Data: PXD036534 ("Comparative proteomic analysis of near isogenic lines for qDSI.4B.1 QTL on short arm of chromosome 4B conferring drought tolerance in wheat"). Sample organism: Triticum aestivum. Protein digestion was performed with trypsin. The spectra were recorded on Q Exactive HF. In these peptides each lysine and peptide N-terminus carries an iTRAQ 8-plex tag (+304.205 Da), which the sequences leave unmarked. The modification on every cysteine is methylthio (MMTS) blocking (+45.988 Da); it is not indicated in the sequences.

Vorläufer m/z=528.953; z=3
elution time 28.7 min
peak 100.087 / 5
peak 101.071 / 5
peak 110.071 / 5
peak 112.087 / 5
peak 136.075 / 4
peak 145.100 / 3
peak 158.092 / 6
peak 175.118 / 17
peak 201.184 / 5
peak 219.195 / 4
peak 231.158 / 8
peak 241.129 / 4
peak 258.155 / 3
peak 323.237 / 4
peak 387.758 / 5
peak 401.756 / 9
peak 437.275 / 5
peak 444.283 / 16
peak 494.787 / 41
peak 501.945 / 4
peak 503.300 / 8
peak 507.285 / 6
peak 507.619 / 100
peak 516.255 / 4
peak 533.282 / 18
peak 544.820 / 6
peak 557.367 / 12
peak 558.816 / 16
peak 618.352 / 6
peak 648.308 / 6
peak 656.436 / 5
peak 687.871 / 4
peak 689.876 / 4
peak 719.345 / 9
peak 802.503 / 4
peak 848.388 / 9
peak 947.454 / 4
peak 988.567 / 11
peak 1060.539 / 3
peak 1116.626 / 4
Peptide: RIVEADQFM[Oxidation]R
Confidence: secure
Modifications: oxidation on M9
Calculated mass: 1583.8397 Da
Share of listed intensity explained: 76%
Residues the ladder does not order: I2-E4, F8-M9
Annotated peaks:
507.619: precursor-CH4SO^3+
494.787: b6^2+
533.282: y4-CH4SO
175.118: y1
558.816: b7^2+
557.367: b2-NH3
988.567: b6
719.345: y6-CH4SO
401.756: b4^2+
848.388: y7-CH4SO
231.158: b1^2+
158.092: y1-NH3
648.308: y5-CH4SO
101.071: immonium Q
112.087: immonium R-NH3
437.275: b5^2+
656.436: b3-NH3
947.454: y8-CH4SO
1116.626: b7
802.503: b4
258.155: y2-CH4SO
1060.539: y9-CH4SO